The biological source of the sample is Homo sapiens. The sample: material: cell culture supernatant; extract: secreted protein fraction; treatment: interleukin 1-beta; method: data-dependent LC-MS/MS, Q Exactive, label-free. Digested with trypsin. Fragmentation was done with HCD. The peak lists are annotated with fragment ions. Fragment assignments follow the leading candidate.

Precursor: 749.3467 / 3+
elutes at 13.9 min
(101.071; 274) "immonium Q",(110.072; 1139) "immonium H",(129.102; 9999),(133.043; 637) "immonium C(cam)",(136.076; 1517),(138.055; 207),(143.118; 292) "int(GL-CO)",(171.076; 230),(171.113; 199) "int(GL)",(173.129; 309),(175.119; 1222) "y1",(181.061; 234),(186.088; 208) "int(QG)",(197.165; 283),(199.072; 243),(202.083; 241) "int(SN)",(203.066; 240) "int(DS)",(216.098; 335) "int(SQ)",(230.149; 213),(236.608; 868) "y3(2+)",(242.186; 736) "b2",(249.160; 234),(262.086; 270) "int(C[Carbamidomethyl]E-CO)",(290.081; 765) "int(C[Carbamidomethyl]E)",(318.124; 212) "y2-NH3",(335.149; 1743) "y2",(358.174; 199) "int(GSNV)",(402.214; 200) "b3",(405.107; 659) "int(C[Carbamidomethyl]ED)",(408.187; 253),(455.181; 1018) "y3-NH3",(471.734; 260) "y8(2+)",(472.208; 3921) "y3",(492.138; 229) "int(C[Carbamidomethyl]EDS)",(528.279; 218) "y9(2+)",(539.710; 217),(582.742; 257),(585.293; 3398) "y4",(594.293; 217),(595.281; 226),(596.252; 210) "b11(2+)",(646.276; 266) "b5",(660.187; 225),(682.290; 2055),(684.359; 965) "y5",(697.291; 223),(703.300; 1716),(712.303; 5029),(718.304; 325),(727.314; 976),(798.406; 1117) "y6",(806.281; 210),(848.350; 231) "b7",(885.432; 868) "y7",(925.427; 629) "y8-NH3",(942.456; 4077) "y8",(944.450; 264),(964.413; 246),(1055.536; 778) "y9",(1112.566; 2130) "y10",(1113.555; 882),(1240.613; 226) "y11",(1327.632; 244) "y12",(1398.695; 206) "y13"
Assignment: IKC[Carbamidomethyl]EDSDASQGLGSNVIHC[Carbamidomethyl]R
Posterior probability: 0.98
Elemental formula: C89H148N30O34S2 | Share of listed intensity explained: 54% | Species: Homo sapiens | Observed mass: 2245.018 Da | Residues whose order the peaks leave open: I1-K2, E4-D5, S6-D7